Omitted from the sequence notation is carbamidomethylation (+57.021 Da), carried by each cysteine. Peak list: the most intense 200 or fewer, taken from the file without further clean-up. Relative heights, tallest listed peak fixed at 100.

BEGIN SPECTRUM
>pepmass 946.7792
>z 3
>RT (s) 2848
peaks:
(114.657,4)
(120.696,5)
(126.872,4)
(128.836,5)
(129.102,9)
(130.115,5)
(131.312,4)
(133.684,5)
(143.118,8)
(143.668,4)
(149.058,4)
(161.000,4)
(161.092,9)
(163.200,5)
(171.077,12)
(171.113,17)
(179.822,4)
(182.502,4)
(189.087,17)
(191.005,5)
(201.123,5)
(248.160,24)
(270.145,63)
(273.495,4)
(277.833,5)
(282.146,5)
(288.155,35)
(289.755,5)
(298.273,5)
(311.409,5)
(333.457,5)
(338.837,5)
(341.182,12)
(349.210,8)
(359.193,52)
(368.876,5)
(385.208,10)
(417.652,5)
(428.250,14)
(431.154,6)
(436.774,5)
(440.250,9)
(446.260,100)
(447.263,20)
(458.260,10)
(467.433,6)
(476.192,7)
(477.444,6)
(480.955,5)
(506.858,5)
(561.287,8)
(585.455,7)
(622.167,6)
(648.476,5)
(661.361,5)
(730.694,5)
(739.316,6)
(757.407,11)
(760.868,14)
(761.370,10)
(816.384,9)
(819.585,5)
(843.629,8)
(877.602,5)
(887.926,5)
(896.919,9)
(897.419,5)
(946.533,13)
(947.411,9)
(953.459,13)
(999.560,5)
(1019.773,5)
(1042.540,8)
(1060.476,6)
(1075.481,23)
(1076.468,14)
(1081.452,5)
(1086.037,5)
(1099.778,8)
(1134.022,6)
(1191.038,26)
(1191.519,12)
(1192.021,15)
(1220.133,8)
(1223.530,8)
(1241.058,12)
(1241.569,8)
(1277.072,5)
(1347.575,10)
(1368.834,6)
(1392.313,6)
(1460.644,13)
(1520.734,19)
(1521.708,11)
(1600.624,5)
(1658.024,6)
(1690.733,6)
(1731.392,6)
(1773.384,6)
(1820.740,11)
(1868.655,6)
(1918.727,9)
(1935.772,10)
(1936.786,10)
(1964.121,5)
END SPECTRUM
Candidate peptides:
  STVAVNMN[Deamidated]DLGSQPHEDREPVDPTTK (90%)
  STVAVN[Deamidated]MNDLGSQPHEDREPVDPTTK (10%)
PTMs: deamidation on N8
Calculated mass: 2837.3138 Da
Precursor error: +0.7 ppm
Matched intensity: 52%
Backbone bonds with an ion: 13 of 25
Source protein: Inositol 1,4,5-trisphosphate-gated calcium channel ITPR3 (ITPR3, Q14573)
Species: Homo sapiens
Ion assignments for the leading candidate: y1-H2O 129.102, VA-CO internal 143.118, a2 161.092, b2-H2O 171.077, VA internal 171.113, b2 189.087, TV internal 201.123, y2 248.160, b3-H2O 270.145, b3 288.155, b4-H2O 341.182, y3 349.210, b4 359.193, y4-H2O 428.250, b5-H2O 440.250, y4 446.260, y4 M+1 447.263, b5 458.260, y5 561.287, y7 757.407, y13++ 760.868, y13++ M+1 761.370, y14-NH3++ 816.384, y16-H2O++ 887.926, y16++ 896.919, y16++ M+1 897.419, y17++ 953.459, y20++ 1134.022, y21++ 1191.038, y13 1520.734

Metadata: The specimen is from Homo sapiens. Sample details: clinical group: histologically normal; time: adult; material: testis; extract: basic reversed-phase peptide fractionation; method: basic reversed-phase fractionation, LTQ Orbitrap Elite; fraction: 21. The digestion used trypsin. MS/MS fragmentation: HCD.